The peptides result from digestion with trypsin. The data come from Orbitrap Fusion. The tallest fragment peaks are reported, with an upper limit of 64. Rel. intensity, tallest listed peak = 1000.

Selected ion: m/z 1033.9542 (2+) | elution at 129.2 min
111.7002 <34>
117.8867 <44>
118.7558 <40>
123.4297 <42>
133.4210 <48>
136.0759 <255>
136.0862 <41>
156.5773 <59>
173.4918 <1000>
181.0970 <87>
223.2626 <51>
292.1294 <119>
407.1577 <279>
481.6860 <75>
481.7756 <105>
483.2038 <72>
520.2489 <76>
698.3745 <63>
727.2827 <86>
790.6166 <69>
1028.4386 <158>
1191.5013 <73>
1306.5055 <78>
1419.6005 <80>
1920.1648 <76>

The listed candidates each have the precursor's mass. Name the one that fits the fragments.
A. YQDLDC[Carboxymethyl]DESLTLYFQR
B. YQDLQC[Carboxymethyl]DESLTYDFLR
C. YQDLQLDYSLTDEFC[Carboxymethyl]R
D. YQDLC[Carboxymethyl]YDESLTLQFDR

Candidate C.

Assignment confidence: 0.99
Peaks accounted for: 136.0759 = immonium Y; 292.1294 = b_2; 407.1577 = b_3; 483.2038 = y_3; 520.2489 = b_4; 727.2827 = y_5; 1028.4386 = y_8; 1191.5013 = y_9; 1419.6005 = y_11